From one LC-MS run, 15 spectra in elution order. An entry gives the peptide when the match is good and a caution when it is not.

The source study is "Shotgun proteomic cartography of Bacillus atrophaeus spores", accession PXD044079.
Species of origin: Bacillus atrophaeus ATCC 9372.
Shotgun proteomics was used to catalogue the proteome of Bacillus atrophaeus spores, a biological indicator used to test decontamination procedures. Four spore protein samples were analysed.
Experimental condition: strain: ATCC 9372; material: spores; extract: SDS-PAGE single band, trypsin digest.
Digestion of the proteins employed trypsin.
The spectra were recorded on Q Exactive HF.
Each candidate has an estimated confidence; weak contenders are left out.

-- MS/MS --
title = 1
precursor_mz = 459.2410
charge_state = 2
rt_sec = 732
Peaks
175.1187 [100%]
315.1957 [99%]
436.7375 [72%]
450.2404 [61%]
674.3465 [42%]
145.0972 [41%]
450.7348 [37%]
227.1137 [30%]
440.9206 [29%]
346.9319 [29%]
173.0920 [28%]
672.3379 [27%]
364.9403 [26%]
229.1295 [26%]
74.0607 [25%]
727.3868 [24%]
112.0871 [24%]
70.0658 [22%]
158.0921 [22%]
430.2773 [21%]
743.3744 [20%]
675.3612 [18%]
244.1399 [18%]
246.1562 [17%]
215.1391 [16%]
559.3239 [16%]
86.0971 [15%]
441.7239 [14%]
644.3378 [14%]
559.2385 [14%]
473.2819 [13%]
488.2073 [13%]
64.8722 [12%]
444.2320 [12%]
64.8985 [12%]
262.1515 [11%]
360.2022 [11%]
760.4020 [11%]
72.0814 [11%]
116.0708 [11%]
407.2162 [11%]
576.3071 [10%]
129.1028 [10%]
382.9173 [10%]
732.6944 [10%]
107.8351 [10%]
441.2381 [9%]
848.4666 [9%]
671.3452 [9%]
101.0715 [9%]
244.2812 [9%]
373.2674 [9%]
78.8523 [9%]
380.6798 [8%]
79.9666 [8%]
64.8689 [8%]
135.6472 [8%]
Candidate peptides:
1) SRDEAIAR, probability 90%
Identified fragments: {"imm(L/I)": 86.0971, "imm(R-17)": 112.0871, "y1-17": 158.0921, "y1": 175.1187, "b2-17": 227.1137, "y2-17": 229.1295, "b2": 244.1399, "y2": 246.1562, "y7-17^2+": 407.2162, "y4": 430.2773, "precursor-18^2+": 450.2404, "precursor-17^2+": 450.7348, "b4": 488.2073, "b5": 559.2385, "y5": 559.3239, "a6": 644.3378, "b6": 672.3379, "y6": 674.3465, "b7": 743.3744}

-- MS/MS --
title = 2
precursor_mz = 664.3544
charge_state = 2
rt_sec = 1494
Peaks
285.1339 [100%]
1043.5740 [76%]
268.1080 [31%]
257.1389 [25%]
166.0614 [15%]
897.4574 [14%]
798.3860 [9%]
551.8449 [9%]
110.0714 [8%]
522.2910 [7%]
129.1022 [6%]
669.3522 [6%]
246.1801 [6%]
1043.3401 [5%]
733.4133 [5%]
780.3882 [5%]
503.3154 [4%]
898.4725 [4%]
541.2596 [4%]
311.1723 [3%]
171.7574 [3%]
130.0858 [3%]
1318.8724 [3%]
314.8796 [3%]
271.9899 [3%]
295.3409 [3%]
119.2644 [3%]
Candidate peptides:
1) FHPNVTEKEVK, probability 90%
Identified fragments: {"imm(H)": 110.0714, "y1-18": 129.1022, "y1-17": 130.0858, "y2": 246.1801, "a2": 257.1389, "b2": 285.1339, "int. PNV": 311.1723, "y4": 503.3154, "y9^2+": 522.2910, "int. PNVTE": 541.2596, "int. PNVTEK": 669.3522, "y6": 733.4133, "y9": 1043.5740}

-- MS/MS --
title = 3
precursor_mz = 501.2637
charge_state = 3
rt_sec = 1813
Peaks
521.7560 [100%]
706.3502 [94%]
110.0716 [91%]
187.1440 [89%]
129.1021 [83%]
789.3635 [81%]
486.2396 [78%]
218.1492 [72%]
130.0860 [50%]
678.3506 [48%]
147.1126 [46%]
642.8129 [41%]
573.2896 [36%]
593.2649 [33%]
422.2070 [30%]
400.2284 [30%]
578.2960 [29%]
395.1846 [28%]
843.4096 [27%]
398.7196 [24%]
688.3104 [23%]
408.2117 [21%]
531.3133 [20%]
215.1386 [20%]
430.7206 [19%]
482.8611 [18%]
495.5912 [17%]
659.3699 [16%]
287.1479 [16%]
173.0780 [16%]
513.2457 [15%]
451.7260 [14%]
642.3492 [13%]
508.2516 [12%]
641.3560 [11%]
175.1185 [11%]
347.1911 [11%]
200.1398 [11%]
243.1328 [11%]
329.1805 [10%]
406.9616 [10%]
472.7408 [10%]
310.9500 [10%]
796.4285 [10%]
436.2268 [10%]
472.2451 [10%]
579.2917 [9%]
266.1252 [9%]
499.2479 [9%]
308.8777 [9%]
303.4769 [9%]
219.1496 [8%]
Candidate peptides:
1) RYSEGLHQAIEAK, probability 99%
Identified fragments: {"imm(H)": 110.0716, "y1-18": 129.1021, "y1-17": 130.0860, "y1": 147.1126, "y2-18": 200.1398, "y2": 218.1492, "int. IE": 243.1328, "int. HQ": 266.1252, "y3-18": 329.1805, "y3": 347.1911, "y7^2+": 398.7196, "b7^2+": 422.2070, "b8^2+": 486.2396, "precursor-17^3+": 495.5912, "b9-17^2+": 513.2457, "b9^2+": 521.7560, "y5": 531.3133, "b10^2+": 578.2960, "b5": 593.2649, "y6-18": 641.3560, "y6-17": 642.3492, "b11^2+": 642.8129, "y6": 659.3699, "a6": 678.3506, "b6": 706.3502, "y7": 796.4285, "b7": 843.4096}
Likely co-fragmented peptide: TLTDHNFR [z=2] - y1 175.1185, b2 215.1386, y3 436.2268, y4 573.2896, y5 688.3104, y6 789.3635

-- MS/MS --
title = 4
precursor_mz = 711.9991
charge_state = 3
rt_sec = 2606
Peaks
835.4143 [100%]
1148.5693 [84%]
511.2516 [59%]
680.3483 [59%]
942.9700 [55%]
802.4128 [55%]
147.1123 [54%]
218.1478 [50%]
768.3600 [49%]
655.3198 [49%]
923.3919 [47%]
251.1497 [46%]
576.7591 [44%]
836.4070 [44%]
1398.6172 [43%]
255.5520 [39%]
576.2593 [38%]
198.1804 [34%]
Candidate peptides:
1) GDDKLAHDYFHSTTEQAAK, probability 60%
2) something else, probability 40%
Identified fragments: {"y1": 147.1123, "y2": 218.1478, "b5-18": 511.2516, "y8": 835.4143, "b16^2+": 923.3919}

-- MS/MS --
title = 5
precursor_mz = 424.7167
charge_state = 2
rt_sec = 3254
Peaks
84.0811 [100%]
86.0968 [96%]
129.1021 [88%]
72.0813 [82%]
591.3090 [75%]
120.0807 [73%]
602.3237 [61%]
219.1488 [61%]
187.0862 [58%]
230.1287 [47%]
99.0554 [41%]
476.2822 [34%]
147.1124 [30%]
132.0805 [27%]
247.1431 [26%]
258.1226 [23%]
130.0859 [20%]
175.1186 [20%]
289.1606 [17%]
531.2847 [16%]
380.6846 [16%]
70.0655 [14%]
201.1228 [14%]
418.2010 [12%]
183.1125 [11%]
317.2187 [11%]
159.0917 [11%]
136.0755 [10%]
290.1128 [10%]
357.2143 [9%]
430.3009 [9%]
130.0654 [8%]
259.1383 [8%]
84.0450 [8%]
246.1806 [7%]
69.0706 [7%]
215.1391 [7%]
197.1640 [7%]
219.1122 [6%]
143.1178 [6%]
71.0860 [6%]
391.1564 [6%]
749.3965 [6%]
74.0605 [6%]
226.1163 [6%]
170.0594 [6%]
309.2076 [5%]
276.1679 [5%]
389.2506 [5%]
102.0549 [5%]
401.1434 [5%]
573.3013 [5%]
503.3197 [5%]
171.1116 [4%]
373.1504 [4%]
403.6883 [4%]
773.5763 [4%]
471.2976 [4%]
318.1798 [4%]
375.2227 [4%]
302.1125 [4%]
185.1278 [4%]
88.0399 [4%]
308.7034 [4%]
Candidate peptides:
1) AWDSITR, probability 99%
Identified fragments: {"imm(T)": 74.0605, "imm(L/I)": 86.0968, "imm(D)": 88.0399, "imm(W)": 159.0917, "y1": 175.1186, "a2": 230.1287, "b2": 258.1226, "y2-17": 259.1383, "y2": 276.1679, "b3": 373.1504, "y6-17^2+": 380.6846, "y3": 389.2506, "y4": 476.2822, "y5-18": 573.3013, "y5": 591.3090}
Likely co-fragmented peptide: VFALENR [z=2] - b2 247.1431, y2 289.1606, b3 318.1798, y3 418.2010, y4 531.2847, y5 602.3237, y6 749.3965

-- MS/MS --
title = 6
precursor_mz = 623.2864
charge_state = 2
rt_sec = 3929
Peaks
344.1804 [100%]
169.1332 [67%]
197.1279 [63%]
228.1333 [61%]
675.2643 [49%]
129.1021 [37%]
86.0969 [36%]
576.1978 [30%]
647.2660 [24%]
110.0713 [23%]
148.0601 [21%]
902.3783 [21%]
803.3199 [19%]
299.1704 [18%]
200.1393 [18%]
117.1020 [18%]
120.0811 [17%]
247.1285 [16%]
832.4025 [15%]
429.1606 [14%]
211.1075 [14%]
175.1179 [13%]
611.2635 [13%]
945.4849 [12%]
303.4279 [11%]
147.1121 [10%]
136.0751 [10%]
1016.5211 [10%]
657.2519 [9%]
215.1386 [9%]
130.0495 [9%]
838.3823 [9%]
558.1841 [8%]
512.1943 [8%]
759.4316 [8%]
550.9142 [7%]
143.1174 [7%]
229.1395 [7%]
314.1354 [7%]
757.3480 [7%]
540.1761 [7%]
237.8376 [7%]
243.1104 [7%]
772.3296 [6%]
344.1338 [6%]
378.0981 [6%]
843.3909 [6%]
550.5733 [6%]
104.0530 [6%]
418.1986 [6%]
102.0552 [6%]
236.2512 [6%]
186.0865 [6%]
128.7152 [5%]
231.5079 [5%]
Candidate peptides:
1) VQPTDDM(+15.99)VPVE, probability 99%
Identified fragments: {"imm(E)": 102.0552, "imm(M)": 104.0530, "y1-18": 130.0495, "y1": 148.0601, "a2": 200.1393, "b2-17": 211.1075, "b2": 228.1333, "y2": 247.1285, "int. PTD": 314.1354, "y3": 344.1804, "int. DDM(+15.99)": 378.0981, "int. PTDD": 429.1606, "int. PTDDM(+15.99)": 576.1978, "int. PTDDM(+15.99)V": 675.2643, "b7": 803.3199}

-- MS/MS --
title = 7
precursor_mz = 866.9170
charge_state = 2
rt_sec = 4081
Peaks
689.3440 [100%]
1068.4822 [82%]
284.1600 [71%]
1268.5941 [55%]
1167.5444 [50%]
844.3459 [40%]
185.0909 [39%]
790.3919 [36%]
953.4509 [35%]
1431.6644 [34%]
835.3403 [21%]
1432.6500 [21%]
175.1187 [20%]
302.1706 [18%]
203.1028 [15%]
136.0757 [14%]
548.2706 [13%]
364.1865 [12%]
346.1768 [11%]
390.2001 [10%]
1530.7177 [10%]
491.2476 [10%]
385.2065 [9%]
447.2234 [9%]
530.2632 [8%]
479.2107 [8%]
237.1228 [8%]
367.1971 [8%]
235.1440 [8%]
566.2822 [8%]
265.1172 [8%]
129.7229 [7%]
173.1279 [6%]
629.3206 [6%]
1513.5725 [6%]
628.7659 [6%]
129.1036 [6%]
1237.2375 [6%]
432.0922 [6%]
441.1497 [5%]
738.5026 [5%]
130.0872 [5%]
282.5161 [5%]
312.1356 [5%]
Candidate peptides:
1) TTVYTVDYTPTTGGEK, probability 99%
Identified fragments: {"y1-18": 129.1036, "y1-17": 130.0872, "imm(Y)": 136.0757, "b2-18": 185.0909, "b2": 203.1028, "int. YT-28": 237.1228, "int. YT": 265.1172, "b3-18": 284.1600, "b3": 302.1706, "int. TVY-18": 346.1768, "int. TVY": 364.1865, "y4": 390.2001, "b4-18": 447.2234, "int. YTVD": 479.2107, "y5": 491.2476, "b5-18": 548.2706, "b5": 566.2822, "y7": 689.3440, "y8": 790.3919, "y9": 953.4509, "y10": 1068.4822, "y11": 1167.5444, "y12": 1268.5941, "y13": 1431.6644, "y14": 1530.7177}

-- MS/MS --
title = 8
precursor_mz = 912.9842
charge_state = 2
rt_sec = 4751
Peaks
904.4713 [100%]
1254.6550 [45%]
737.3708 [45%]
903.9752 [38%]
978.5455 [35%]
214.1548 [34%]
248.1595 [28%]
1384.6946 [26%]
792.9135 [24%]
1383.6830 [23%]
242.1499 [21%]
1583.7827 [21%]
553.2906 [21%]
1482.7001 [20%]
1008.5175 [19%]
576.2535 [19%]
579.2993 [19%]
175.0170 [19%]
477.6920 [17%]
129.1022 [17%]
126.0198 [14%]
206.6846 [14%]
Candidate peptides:
1) QLTVEFEKLSATTETK, probability 90%
Identified fragments: {"y1-18": 129.1022, "a2": 214.1548, "b2": 242.1499, "y2": 248.1595, "b5-18": 553.2906, "y5": 579.2993, "y7": 737.3708, "precursor-18^2+": 903.9752, "precursor-17^2+": 904.4713, "y9": 978.5455, "y11": 1254.6550, "y12": 1383.6830, "y12 isotope": 1384.6946}

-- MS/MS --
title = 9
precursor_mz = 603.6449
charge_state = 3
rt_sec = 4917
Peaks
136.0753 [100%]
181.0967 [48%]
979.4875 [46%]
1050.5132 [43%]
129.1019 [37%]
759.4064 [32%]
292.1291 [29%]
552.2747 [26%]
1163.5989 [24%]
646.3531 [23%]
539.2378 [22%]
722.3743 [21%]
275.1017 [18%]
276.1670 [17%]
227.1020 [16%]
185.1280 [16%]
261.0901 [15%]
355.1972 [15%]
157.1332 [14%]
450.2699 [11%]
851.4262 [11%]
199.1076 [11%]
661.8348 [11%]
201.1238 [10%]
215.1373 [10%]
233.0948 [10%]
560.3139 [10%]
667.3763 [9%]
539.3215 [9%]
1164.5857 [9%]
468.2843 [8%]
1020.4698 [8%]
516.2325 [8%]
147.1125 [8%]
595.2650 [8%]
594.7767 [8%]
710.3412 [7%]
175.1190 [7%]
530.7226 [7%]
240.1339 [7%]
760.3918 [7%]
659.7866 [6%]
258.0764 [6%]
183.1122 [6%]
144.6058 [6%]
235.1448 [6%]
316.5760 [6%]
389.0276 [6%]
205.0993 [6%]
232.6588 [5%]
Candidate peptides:
1) YQPEKLAGAEGLFETR, probability 99%
Identified fragments: {"imm(Y)": 136.0753, "int. LA-28": 157.1332, "y1": 175.1190, "int. LA": 185.1280, "int. PE-28": 199.1076, "int. PE": 227.1020, "b2-17": 275.1017, "y2": 276.1670, "b2": 292.1291, "int. PEK": 355.1972, "int. PEKL": 468.2843, "int. PEKLA": 539.3215, "y4": 552.2747, "y12^2+": 646.3531, "y6": 722.3743, "b6": 759.4064, "y7": 851.4262, "y9": 979.4875, "y10": 1050.5132, "y11": 1163.5989}

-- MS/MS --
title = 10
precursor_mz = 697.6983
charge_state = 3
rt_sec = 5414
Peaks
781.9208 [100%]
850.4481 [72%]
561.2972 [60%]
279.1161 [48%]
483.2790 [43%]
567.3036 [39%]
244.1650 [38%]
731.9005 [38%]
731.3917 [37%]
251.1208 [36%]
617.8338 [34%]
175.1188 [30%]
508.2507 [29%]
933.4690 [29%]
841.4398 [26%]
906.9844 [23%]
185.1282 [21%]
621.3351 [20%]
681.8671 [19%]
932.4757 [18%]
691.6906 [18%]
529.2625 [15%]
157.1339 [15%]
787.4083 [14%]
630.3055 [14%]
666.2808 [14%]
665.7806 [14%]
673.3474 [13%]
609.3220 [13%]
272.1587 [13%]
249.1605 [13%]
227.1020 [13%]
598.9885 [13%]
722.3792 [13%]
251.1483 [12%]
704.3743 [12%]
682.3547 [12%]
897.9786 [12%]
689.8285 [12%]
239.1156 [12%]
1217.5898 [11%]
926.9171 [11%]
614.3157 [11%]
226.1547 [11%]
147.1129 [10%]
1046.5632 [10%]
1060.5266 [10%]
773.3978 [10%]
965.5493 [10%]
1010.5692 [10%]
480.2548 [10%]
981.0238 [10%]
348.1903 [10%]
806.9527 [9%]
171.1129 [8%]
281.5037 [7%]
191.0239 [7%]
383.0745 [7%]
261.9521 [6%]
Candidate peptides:
1) MFIHTVQPGDSLFSISRR, probability 90%
Identified fragments: {"y1": 175.1188, "int. HT": 239.1156, "a2": 251.1208, "int. IH": 251.1483, "b2": 279.1161, "int. SLF": 348.1903, "y8^2+": 483.2790, "b4": 529.2625, "y15^3+": 567.3036, "y11-17^2+": 609.3220, "y11^2+": 617.8338, "b5": 630.3055, "y12-17^2+": 673.3474, "y12^2+": 681.8671, "precursor-18^3+": 691.6906, "y13-18^2+": 722.3792, "y13^2+": 731.3917, "y14-17^2+": 773.3978, "y14^2+": 781.9208, "y15-18^2+": 841.4398, "y15^2+": 850.4481, "y16-18^2+": 897.9786, "y16^2+": 906.9844, "y8": 965.5493}

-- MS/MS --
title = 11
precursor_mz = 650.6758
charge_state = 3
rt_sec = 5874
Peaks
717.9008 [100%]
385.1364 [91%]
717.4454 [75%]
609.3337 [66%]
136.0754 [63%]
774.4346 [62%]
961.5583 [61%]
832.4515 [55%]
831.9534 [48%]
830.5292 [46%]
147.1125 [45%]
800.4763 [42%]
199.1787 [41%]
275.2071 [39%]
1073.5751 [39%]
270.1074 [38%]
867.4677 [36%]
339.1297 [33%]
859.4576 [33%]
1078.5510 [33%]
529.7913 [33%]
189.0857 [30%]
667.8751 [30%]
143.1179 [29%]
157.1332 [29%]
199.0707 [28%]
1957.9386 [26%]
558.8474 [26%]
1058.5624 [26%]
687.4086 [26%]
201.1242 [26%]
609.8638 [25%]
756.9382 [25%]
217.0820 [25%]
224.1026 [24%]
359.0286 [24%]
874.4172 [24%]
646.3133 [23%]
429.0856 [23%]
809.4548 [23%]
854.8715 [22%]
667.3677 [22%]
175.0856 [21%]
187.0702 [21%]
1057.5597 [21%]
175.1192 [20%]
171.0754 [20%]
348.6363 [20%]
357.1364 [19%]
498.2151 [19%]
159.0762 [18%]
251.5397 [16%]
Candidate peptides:
1) ESADLTDEKMLSELLKK, probability 99%
Identified fragments: {"y1": 147.1125, "int. SA": 159.0762, "int. AD": 187.0702, "a2": 189.0857, "b2-18": 199.0707, "int. LS": 201.1242, "b2": 217.0820, "b3-18": 270.1074, "y2": 275.2071, "b4-18": 385.1364, "b5-18": 498.2151, "y10^2+": 609.8638, "y11^2+": 667.3677, "y11^2+ isotope": 667.8751, "y6": 717.4454, "y12^2+": 717.9008, "y13^2+": 774.4346, "y7": 830.5292, "y14^2+": 831.9534, "y14^2+ isotope": 832.4515, "y15^2+": 867.4677, "y8": 961.5583}

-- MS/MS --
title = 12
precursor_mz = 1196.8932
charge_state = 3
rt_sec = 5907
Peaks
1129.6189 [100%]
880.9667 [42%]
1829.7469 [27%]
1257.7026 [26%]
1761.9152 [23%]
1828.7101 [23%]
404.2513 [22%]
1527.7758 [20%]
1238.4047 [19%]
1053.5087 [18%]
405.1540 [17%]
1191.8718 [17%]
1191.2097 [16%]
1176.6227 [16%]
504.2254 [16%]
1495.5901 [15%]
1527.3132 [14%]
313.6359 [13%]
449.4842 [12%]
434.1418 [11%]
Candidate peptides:
1) SSEEC(+57.02)C(+57.02)EQVEKELGYPC(+57.02)FVKPANLGSSVGISK, probability 60%
2) something else, probability 40%
Identified fragments: {"y4": 404.2513, "int. PC(+57.02)FV": 504.2254, "y17^2+": 880.9667, "y12": 1129.6189, "precursor-17^3+": 1191.2097, "y13": 1257.7026, "b12": 1495.5901, "b15": 1828.7101}

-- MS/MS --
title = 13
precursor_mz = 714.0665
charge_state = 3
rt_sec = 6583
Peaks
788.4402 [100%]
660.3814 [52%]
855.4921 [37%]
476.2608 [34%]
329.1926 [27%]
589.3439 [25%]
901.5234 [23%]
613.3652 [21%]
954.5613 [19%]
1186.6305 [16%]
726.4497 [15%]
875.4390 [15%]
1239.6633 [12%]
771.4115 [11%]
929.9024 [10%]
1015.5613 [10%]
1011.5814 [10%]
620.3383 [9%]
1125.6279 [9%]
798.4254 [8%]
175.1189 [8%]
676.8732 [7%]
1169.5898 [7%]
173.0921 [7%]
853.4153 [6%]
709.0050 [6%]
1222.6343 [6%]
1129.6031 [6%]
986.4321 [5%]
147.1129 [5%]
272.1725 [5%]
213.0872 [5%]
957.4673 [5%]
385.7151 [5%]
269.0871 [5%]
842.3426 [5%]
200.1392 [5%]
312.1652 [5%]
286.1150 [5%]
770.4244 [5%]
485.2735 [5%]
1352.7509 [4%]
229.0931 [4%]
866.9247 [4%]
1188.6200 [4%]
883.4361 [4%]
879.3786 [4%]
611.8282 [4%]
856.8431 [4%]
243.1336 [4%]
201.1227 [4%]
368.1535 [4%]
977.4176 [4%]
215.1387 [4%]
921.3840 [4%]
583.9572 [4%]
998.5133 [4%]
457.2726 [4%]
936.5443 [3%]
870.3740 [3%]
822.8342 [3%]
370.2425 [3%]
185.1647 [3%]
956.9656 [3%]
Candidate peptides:
1) KLGASGVLEVGNNIQAIFGPR, probability 99%
Identified fragments: {"y1": 175.1189, "int. LE-28": 215.1387, "int. NN": 229.0931, "int. LE": 243.1336, "y2": 272.1725, "int. GNN": 286.1150, "y3-17": 312.1652, "y3": 329.1926, "b4": 370.2425, "b5": 457.2726, "y4": 476.2608, "y5": 589.3439, "b13-17^2+": 611.8282, "b7": 613.3652, "b13^2+": 620.3383, "y6": 660.3814, "b14^2+": 676.8732, "b8": 726.4497, "y7-17": 771.4115, "y7": 788.4402, "b9": 855.4921, "y8": 901.5234, "b10-18": 936.5443, "b10": 954.5613, "b11": 1011.5814, "y9": 1015.5613, "b12": 1125.6279, "y10": 1129.6031, "y11": 1186.6305, "b13-17": 1222.6343, "b13": 1239.6633, "b14": 1352.7509}

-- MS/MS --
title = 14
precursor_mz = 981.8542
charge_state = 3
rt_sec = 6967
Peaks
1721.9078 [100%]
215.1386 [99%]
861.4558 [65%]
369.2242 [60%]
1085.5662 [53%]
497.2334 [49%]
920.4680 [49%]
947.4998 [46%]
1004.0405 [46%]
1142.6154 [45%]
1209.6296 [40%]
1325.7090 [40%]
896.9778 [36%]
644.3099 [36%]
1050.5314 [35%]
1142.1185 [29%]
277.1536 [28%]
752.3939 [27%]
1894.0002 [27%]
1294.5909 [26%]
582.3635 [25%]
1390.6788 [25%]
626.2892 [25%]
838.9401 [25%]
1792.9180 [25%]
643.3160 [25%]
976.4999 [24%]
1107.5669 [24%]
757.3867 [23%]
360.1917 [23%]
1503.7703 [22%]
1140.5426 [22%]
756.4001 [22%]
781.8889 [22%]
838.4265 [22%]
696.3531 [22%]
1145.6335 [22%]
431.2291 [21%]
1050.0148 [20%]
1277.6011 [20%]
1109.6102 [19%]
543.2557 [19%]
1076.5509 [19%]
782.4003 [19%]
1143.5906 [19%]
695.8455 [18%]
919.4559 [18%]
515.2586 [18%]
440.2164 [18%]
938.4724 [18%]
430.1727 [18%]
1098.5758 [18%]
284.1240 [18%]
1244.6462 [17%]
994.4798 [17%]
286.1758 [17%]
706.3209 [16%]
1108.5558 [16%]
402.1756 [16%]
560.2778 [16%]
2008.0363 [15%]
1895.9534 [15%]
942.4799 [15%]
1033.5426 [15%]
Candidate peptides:
1) TLAGNGFLYLTAPDALSEKAEQAHLLSL, probability 90%
Identified fragments: {"b2": 215.1386, "int. LY": 277.1536, "int. APD": 284.1240, "b3": 286.1758, "b5-17": 440.2164, "b6-17": 497.2334, "y5": 582.3635, "b7-18": 643.3160, "b7-17": 644.3099, "b8-18": 756.4001, "b8-17": 757.3867, "y16^2+": 861.4558, "y17^2+": 896.9778, "b9-18": 919.4559, "y18^2+": 947.4998, "y19^2+": 1004.0405, "b10-17": 1033.5426, "y20-18^2+": 1076.5509, "y20^2+": 1085.5662, "y21^2+": 1142.1185, "y21^2+ isotope": 1142.6154, "y12": 1325.7090, "y16": 1721.9078, "y17": 1792.9180, "y18": 1894.0002}

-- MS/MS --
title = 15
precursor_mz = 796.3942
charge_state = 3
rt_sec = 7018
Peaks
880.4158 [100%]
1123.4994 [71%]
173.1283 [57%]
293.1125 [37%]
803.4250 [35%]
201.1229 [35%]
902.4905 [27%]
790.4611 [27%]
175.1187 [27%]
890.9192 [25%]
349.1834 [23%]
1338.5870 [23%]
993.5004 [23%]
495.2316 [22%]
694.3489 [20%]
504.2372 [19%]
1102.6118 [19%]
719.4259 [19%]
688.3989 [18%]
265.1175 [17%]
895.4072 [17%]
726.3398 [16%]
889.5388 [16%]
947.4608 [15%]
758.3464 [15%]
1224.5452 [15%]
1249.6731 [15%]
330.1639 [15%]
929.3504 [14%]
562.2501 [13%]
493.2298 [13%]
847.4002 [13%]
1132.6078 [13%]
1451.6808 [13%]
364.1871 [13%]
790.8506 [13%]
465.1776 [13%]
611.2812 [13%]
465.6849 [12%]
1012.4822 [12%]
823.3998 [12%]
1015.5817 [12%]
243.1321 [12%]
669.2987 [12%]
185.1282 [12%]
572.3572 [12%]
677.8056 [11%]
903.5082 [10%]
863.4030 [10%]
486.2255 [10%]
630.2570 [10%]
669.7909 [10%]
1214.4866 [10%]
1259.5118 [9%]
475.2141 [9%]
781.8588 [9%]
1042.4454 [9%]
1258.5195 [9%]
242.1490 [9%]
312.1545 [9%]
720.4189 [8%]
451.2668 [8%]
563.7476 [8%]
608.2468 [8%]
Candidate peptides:
1) QFHHDIQTMFSLVDSIIAER, probability 90%
Identified fragments: {"y1": 175.1187, "b8-18^2+": 495.2316, "b8^2+": 504.2372, "b11-18^2+": 677.8056, "y6": 688.3989, "y7": 803.4250, "y8": 902.4905, "y9": 1015.5817, "y10": 1102.6118, "y11": 1249.6731}